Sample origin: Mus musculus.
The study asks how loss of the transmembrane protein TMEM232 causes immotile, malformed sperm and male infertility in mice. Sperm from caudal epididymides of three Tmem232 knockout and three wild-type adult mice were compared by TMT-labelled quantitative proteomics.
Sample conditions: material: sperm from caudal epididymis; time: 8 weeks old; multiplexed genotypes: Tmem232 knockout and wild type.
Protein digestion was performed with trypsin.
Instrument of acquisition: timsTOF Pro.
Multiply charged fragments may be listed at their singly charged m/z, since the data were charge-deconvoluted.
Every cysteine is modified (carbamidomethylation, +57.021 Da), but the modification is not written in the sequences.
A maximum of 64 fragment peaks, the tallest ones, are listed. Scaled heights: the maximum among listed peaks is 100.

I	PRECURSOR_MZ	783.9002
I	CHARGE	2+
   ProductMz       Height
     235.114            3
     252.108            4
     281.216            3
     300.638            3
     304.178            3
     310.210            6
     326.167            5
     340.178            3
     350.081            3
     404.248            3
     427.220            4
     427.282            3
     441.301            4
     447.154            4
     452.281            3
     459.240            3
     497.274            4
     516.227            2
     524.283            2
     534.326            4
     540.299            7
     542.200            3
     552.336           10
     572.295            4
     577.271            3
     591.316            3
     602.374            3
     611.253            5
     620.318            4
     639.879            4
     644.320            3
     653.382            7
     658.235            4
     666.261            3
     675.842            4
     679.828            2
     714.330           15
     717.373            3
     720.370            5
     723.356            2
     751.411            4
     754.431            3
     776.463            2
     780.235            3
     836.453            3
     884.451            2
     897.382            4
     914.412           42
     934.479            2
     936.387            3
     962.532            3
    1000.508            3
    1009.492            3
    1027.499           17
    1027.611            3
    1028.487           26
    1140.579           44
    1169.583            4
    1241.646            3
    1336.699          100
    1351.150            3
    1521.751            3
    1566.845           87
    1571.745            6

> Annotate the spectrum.
577.271 (y4) | 714.330 (y5 +H) | 914.412 (y7 +EA) | 1027.499 (y8 +I) | 1140.579 (y9 +L) | 620.318 (y10(2+) +V) | 1336.699 (y11 +P) | 427.220 (b4) | 540.299 (b5 +L) | 653.382 (b6 +I) | 897.382 (y7-NH3) | 1009.492 (y8-H2O) | 310.210 (int PVL) | 326.167 (int EPV) | 552.336 (int PVLIE)

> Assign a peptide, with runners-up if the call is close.
TEPVLIEAHICER (firm, 99%)

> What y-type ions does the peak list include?
y4, y5, y7, y8, y9, y10 and y11.

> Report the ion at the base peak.
The annotation at m/z 1336.699 is y11, which stands for the last 11 residues (PVLIEAHICER), charge 1+.

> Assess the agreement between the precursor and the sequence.
Error -0.8 ppm vs. calculated m/z 783.9009.

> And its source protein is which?
Tubulin-specific chaperone D (Tbcd, Q8BYA0), residues 892 to 904.